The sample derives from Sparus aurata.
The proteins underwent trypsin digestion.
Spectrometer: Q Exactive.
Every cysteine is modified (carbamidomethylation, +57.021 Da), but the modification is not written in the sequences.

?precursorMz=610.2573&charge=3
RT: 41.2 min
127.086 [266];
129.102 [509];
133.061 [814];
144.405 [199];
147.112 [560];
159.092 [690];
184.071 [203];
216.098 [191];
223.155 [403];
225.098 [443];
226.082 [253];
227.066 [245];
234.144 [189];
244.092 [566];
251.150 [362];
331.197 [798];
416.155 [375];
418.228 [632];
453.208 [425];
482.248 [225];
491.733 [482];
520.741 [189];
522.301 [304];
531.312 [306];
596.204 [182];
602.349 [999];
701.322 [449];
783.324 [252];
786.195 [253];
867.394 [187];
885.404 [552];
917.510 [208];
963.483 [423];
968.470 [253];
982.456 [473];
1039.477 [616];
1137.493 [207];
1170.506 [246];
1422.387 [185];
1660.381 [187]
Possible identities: {"DQNDWMGPPSHGDGSTK": "very likely, 90%"}
Molecular formula: C75H109N23O29S | Precursor error: +1.0 ppm | Explained intensity: 40% | Bond coverage: 6 of 16 | Order not fixed by the main ion series: D1-Q2, N3-M6, P9-S10, H11-T16
Labelled peaks: 129.10 (y_1-H2O); 147.11 (y_1); 159.09 (y_3-H2O++); 216.10 (a_2); 226.08 (b_2-H2O); 227.07 (b_2-NH3); 244.09 (b_2); 416.16 (int(NDW)); 491.73 (y_10++); 701.32 (y_7); 867.39 (y_9-H2O); 885.40 (y_9); 982.46 (y_10); 1039.48 (y_11)